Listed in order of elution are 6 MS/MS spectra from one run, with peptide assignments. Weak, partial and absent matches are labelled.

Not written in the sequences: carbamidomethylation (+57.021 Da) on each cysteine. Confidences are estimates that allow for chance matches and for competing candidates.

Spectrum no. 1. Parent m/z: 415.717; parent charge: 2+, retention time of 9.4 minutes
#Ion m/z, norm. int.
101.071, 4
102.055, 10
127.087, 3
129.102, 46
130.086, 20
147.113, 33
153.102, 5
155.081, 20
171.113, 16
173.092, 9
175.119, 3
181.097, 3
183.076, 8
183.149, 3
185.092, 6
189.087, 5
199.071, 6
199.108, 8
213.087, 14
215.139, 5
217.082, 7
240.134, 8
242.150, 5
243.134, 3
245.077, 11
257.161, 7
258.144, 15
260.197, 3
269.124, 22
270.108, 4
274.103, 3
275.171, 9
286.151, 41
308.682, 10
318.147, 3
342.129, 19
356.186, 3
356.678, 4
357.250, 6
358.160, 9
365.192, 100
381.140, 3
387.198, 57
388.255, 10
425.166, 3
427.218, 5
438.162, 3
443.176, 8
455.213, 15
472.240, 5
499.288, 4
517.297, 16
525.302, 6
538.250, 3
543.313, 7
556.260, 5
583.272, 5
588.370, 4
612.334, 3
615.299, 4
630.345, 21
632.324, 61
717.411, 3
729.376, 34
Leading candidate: TPDELQK, probability 99%
Mods: none; Elemental formula: C35H59N9O14; Precursor neutral mass: 829.419 Da; Residues the ladder does not order: none
Peak labels:
ion	m/z
y1	147.11
y2	275.17
y3	388.26
y4	517.30
y5	632.32
y6	729.38
y6²⁺	365.19
b2	199.11
b4	443.18
b5	556.26
y1-H2O	129.10
y1-NH3	130.09
y2-H2O	257.16
y2-NH3	258.14
y4-H2O	499.29
y5-NH3	615.30
y6-H2O²⁺	356.19
y6-NH3²⁺	356.68
b2-H2O	181.10
b4-H2O	425.17
b5-H2O	538.25
a2	171.11
internal-PD-CO	185.09
internal-PD	213.09
internal-EL-CO	215.14
internal-DE-CO	217.08
internal-LQ	242.15
internal-EL	243.13
internal-DE	245.08
internal-PDE	342.13
internal-DEL	358.16
internal-PDEL	455.21
internal-PDELQ	583.27
imm Q	101.07
imm E	102.06

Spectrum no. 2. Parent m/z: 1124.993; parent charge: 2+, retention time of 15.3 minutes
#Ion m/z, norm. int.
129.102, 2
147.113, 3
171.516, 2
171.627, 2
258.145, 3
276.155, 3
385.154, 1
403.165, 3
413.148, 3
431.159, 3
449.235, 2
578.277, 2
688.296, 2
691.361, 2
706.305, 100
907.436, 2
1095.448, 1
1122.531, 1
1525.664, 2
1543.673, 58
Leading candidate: unassigned
Precursor neutral mass: 2247.971 Da

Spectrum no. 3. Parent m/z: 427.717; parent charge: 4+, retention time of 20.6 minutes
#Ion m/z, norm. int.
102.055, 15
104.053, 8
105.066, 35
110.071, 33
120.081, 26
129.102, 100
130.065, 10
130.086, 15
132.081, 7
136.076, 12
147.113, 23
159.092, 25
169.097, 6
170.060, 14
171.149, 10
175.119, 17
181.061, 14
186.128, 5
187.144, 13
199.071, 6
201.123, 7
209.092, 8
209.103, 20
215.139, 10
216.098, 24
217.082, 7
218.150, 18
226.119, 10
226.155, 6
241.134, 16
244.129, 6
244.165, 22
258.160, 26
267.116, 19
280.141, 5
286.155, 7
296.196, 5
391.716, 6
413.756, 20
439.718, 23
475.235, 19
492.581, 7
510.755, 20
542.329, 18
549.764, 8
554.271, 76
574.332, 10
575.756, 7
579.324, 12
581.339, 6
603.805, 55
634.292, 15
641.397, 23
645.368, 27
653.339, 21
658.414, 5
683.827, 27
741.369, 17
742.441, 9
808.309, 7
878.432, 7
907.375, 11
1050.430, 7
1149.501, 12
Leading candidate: unidentified
Precursor neutral mass: 1706.839 Da

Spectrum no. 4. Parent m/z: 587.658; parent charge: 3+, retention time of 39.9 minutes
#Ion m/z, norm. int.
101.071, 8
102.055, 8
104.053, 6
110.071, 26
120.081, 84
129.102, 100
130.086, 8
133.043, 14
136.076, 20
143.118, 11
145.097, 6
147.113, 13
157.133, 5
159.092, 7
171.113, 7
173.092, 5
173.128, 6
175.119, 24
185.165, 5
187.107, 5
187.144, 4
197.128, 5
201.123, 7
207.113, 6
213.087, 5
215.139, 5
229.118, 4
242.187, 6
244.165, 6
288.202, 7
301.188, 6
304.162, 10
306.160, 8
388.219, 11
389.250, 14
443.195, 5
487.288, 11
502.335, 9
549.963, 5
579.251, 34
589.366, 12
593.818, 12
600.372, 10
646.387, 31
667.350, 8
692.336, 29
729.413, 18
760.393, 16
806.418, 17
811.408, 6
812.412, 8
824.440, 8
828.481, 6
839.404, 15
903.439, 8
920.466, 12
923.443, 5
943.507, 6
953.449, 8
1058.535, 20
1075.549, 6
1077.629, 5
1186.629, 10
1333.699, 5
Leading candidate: IKWFKDDVELVSGPK, probability 99%
Mods: none; Elemental formula: C83H129N19O23; Precursor neutral mass: 1759.952 Da; Residues the ladder does not order: none
Peak labels:
ion	m/z
y1	147.11
y2	244.17
y3	301.19
y4	388.22
y5	487.29
y6	600.37
y7	729.41
y8	828.48
y9	943.51
y10	1058.54
y11	1186.63
y11²⁺	593.82
y12	1333.70
y12²⁺	667.35
y13²⁺	760.39
y14²⁺	824.44
y14³⁺	549.96
b2	242.19
y1-H2O	129.10
y1-NH3	130.09
imm E	102.06
imm F	120.08
imm W	159.09

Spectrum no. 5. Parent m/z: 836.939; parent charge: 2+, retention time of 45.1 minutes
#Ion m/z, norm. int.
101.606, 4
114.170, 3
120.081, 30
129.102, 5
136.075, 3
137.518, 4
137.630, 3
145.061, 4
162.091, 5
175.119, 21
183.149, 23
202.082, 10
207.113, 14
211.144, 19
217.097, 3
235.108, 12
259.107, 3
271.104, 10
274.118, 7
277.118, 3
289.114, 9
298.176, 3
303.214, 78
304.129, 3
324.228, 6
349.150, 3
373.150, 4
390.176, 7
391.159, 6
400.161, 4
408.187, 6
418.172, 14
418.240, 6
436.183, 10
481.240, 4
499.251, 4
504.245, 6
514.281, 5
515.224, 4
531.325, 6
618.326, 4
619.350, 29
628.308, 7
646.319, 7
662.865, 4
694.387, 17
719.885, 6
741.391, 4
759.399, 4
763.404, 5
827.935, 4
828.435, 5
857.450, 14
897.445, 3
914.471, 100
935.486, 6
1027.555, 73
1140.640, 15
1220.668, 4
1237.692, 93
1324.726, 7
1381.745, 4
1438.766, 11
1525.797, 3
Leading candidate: FSGGSPILGYYLDKR, probability 99%
Mods: none; Elemental formula: C78H117N19O22; Precursor neutral mass: 1671.863 Da; Residues the ladder does not order: none
Peak labels:
ion	m/z
y1	175.12
y2	303.21
y3	418.24
y4	531.33
y5	694.39
y6	857.45
y7	914.47
y8	1027.56
y8²⁺	514.28
y9	1140.64
y10	1237.69
y10²⁺	619.35
y11	1324.73
y11²⁺	662.87
y12	1381.75
y13	1438.77
y13²⁺	719.89
y14	1525.80
y14²⁺	763.40
b2	235.11
b4	349.15
b5	436.18
b7	646.32
b8	759.40
y7-NH3	897.45
y10-NH3	1220.67
b2-H2O	217.10
b3-H2O	274.12
b5-H2O	418.17
b6-H2O	515.22
b7-H2O	628.31
b8-H2O	741.39
a2	207.11
a5	408.19
a7	618.33
precursor-H2O²⁺	827.94
internal-SG	145.06
internal-PI-CO	183.15
internal-SGG	202.08
internal-PI	211.14
internal-SGGS	289.11
internal-SPI	298.18
internal-PIL	324.23
imm F	120.08
imm Y	136.08
precursor-H2O²⁺ M+1	828.44

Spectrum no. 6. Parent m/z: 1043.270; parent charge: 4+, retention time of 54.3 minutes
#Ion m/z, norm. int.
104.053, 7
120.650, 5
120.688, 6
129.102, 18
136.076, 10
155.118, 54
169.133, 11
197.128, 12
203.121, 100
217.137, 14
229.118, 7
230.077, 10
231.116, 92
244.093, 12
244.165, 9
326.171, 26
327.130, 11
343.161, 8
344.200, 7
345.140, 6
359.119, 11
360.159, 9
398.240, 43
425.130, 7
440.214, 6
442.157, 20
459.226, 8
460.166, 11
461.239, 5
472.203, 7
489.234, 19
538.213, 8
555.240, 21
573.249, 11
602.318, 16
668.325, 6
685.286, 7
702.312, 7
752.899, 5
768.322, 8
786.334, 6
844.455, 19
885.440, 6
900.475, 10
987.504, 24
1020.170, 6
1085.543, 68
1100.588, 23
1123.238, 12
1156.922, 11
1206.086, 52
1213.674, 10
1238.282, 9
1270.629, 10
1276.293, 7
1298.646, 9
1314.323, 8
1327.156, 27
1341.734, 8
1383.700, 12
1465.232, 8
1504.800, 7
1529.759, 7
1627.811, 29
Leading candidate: VMIDNETLPVEYLGGKPLCMNQYYQILSSCRVPGPK, probability 99%
Mods: only the fixed ones; Elemental formula: C184H293N47O55S4; Precursor neutral mass: 4169.051 Da; Residues the ladder does not order: V1-M2, N5-E6, P9-V10, G15-K16, P17-Y23, S29-V32, P33-G34, P35-K36
Peak labels:
ion	m/z
y2	244.17
y4	398.24
y8	900.48
y9	987.50
y10	1100.59
y11	1213.67
y12	1341.73
y13	1504.80
y13²⁺	752.90
y20²⁺	1206.09
y22²⁺	1298.65
y23²⁺	1327.16
y24²⁺	1383.70
y25²⁺	1465.23
y26²⁺	1529.76
y26³⁺	1020.17
y28²⁺	1627.81
y28³⁺	1085.54
y29³⁺	1123.24
y30³⁺	1156.92
y33³⁺	1276.29
b2	231.12
b3	344.20
b4	459.23
b6	702.31
y1-H2O	129.10
b6-NH3	685.29
b7-NH3	786.33
a2	203.12
internal-PV-CO	169.13
internal-PV	197.13
internal-ID	229.12
internal-DN	230.08
internal-NE	244.09
internal-PVE	326.17
internal-NET-H2O	327.13
internal-IDN	343.16
internal-NET	345.14
internal-DNE	359.12
internal-MID	360.16
internal-DNET	460.17
internal-IDNE	472.20
internal-PVEY	489.23
internal-PVEYL	602.32
imm M	104.05
imm Y	136.08

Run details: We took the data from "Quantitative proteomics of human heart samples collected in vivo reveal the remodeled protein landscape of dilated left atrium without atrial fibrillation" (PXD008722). Taxon: Homo sapiens. Tissue homogenized, TCA precipitated, reduced/alkylated, Lys-C/trypsin in-solution digest, C18 SepPak desalting, high-pH reversed-phase prefractionation into 12 fractions; nano-LC C18 1 h gradient, Q Exactive HF, positive ESI, data-dependent Top12 HCD. Sample conditions: material: right atrium biopsy; clinical group: mitral valve regurgitation; fraction: 5. Proteolysis was carried out with trypsin. Ions fragmented via HCD.